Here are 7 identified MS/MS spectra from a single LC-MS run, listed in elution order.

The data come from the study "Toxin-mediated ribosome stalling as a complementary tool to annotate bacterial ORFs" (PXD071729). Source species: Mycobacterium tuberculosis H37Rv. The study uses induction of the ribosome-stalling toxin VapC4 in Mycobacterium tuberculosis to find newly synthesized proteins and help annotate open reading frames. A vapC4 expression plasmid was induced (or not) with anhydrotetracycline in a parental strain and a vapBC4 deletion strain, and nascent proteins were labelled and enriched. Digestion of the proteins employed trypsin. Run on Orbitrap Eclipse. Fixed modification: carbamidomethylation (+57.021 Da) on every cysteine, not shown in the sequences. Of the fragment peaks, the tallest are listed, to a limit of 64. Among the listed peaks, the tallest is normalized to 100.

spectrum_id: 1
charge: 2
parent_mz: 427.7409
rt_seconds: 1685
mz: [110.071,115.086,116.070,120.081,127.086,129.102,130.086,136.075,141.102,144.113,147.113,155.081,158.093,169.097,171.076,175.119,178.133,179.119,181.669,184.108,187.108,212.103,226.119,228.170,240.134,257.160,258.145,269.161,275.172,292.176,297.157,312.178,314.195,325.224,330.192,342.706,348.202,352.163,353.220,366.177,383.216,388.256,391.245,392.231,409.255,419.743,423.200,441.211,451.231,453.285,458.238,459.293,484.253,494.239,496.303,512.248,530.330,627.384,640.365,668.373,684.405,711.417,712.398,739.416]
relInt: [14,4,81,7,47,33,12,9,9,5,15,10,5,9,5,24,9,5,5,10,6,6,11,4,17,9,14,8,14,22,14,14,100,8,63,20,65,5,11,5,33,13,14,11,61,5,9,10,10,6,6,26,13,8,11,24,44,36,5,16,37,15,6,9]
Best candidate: KVPAGASGAP
ID confidence: 0.90
Competing matches: nothing close
Formula: C37H63N11O12; Monoisotopic mass: 853.4658 Da; Precursor mass error: +1.7 ppm
Peak identities: y_1 (116.070), y_2-H2O (169.097), y_2 (187.108), y_3-H2O (226.119), b_2 (228.170), b_3 (325.224), y_6-H2O (441.211), b_5 (453.285), y_7-H2O (512.248), b_8 (668.373), a_9 (711.417), b_9 (739.416)

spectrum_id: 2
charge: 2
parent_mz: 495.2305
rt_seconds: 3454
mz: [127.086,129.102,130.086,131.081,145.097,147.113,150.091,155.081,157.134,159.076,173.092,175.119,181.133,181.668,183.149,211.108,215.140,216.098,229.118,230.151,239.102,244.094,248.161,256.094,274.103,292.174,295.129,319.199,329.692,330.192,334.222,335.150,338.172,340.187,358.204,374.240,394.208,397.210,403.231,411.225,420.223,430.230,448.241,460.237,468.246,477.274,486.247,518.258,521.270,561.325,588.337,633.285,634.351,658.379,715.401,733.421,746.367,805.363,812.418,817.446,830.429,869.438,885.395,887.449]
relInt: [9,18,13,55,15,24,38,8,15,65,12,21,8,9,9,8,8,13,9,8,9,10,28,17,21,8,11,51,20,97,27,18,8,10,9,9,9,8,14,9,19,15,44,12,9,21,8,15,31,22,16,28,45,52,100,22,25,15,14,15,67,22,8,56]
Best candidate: NEIDDVER
ID confidence: 0.90
Competing matches: nothing close
Formula: C39H64N12O18; Monoisotopic mass: 988.4462 Da; Precursor mass error: +0.3 ppm
Peak identities: y_1 (175.119), a_2 (216.098), b_2 (244.094), y_3 (403.231), y_4 (518.258), y_5 (633.285), y_6 (746.367)
Likely also present: TGDGPLEATK/2 at m/z 494.75, with y_1 (147.113), b_2 (159.076), y_2 (248.161), b_3 (274.103), y_3 (319.199), y_4 (448.241), y_5 (561.325), y_6 (658.379), y_7 (715.401), y_8 (830.429), y_9 (887.449)

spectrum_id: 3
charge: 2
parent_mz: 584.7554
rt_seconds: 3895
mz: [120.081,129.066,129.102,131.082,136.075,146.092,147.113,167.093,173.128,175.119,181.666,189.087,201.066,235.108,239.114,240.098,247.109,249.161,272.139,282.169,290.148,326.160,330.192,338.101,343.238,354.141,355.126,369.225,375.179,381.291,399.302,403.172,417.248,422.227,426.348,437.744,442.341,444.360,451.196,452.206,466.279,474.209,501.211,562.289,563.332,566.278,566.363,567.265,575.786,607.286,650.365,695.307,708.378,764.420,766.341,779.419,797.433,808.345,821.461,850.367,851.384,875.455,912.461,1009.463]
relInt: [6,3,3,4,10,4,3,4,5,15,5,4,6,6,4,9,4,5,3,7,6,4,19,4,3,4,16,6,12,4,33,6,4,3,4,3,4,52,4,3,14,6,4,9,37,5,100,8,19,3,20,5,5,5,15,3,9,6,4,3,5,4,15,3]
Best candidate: (pyro)-QPGHAEFEDR
ID confidence: 0.90
Competing matches: nothing close
Formula: C50H69N15O18; Monoisotopic mass: 1167.4945 Da; Precursor mass error: +1.5 ppm
Peak identities: imm. F (120.081), y_1 (175.119), y_2-H2O (272.139), y_2 (290.148), a_4 (375.179), b_4 (403.172), y_7 2+ (452.206), b_5 (474.209), y_5 (695.307), y_6 (766.341)
Likely also present: QQDFSPPPPR/2 at m/z 584.79, with y_3 (369.225), y_4 (466.279), y_5 (563.332), y_6 (650.365), y_7 (797.433), y_8 (912.461)

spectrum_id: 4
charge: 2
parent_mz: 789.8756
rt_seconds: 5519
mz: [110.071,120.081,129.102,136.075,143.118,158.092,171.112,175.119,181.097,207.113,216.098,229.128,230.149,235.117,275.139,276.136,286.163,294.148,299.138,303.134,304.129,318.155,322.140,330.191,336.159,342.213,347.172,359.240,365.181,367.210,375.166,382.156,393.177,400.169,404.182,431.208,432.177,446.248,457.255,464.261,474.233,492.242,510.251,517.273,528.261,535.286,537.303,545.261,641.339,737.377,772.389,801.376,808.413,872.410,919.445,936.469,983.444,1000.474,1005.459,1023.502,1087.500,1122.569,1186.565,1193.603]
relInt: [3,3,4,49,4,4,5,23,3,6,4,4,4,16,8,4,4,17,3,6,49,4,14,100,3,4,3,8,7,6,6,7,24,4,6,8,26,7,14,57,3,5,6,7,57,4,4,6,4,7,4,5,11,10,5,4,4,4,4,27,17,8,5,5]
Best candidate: GTYAVSQACIPHM(ox)K
ID confidence: 0.99
Competing matches: nothing close
Formula: C67H107N19O21S2; Monoisotopic mass: 1577.7330 Da; Precursor mass error: +2.3 ppm
Peak identities: imm. H (110.071), y_1-H2O (129.102), imm. Y (136.075), y_2-CH4SO (230.149), y_2-H2O (276.136), y_2 (294.148), b_3-H2O (304.129), b_3 (322.140), a_4 (365.181), y_3-CH4SO (367.210), b_4-H2O (375.166), internal PHM(ox) (382.156), b_4 (393.177), y_3 (431.208), y_4-CH4SO (464.261), b_5-H2O (474.233), b_5 (492.242), y_4-H2O (510.251), y_4 (528.261), y_5 (641.339), y_6-CH4SO (737.377), y_6 (801.376), y_7-CH4SO (808.413), y_7 (872.410), y_8-CH4SO (936.469), y_8-NH3 (983.444), y_8 (1000.474), y_9-CH4SO (1023.502), y_9 (1087.500), y_10-CH4SO (1122.569), y_10 (1186.565), y_11-CH4SO (1193.603)

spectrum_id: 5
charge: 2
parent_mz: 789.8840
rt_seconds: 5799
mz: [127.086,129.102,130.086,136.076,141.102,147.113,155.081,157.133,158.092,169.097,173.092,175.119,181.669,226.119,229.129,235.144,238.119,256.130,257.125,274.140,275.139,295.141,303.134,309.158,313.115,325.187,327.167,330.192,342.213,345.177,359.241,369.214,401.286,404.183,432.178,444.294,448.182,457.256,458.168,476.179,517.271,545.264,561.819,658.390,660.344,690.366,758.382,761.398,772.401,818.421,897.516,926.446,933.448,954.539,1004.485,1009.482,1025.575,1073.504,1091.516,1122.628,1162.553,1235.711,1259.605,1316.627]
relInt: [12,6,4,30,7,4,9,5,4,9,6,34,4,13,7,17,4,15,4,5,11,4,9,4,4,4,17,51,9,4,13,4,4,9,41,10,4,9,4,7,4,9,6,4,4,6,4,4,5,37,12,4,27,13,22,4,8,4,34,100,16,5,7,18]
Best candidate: YVGPASADGACELLR
ID confidence: 0.99
Competing matches: nothing close
Formula: C67H107N19O23S; Monoisotopic mass: 1577.7508 Da; Precursor mass error: +1.7 ppm
Peak identities: imm. Y (136.076), y_1-NH3 (158.092), y_1 (175.119), internal GPA (226.119), a_2 (235.144), internal PAS-H2O (238.119), internal PAS (256.130), internal VGPA (325.187), internal PASA (327.167), y_3 (401.286), y_5 (690.366), y_6 (761.398), y_7 (818.421), y_8 (933.448), y_9 (1004.485), y_10-H2O (1073.504), y_10 (1091.516), y_11 (1162.553), y_12 (1259.605), y_13 (1316.627)
Likely also present: TATALPAGPAAVDVVAR/2 at m/z 790.45, with b_2 (173.092), b_3 (274.140), b_4 (345.177), y_4 (444.294), y_6 (658.390), y_9 (897.516), y_10 (954.539), y_11 (1025.575), y_12 (1122.628), y_13 (1235.711)

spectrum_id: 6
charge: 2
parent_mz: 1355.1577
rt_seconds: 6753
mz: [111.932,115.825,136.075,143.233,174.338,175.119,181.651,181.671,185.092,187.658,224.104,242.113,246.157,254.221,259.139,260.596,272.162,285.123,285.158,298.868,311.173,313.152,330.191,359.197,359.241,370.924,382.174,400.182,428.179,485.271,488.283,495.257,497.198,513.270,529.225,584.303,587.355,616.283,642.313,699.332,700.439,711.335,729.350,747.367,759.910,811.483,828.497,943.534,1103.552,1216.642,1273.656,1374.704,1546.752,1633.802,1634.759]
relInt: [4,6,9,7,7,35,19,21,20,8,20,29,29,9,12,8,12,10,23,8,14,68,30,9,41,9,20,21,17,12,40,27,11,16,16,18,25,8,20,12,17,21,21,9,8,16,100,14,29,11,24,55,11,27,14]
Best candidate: ITDPSGASLAYSGDTGICDQLVELAR
ID confidence: 0.99
Competing matches: nothing close
Formula: C114H185N31O43S; Monoisotopic mass: 2708.2963 Da; Precursor mass error: +1.7 ppm
Peak identities: imm. Y (136.075), y_1 (175.119), internal PS (185.092), internal PSG-H2O (224.104), internal PSG (242.113), y_2 (246.157), internal ASL (272.162), internal PSGA (313.152), y_3 (359.241), internal PSGAS (400.182), y_4 (488.283), internal PSGASL (513.270), y_5 (587.355), b_7 (642.313), y_6 (700.439), b_8-H2O (711.335), b_8 (729.350), y_7-NH3 (811.483), y_7 (828.497), y_8 (943.534), y_9 (1103.552), y_10 (1216.642), y_11 (1273.656), y_12 (1374.704), y_14 (1546.752), y_15 (1633.802)

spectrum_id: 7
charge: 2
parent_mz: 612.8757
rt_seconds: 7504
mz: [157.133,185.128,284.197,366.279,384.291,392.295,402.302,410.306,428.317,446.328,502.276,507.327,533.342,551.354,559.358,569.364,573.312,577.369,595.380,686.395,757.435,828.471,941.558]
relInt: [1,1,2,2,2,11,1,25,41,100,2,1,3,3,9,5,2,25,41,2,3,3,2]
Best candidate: ALVLAALAAAQGR
ID confidence: 0.90
Competing matches: nothing close
Formula: C54H97N17O15; Monoisotopic mass: 1223.7350 Da; Precursor mass error: +1.5 ppm
Peak identities: a_2 (157.133), b_2 (185.128), b_3 (284.197), y_5 (502.276), y_6 (573.312), y_7 (686.395), y_8 (757.435), y_9 (828.471), y_10 (941.558)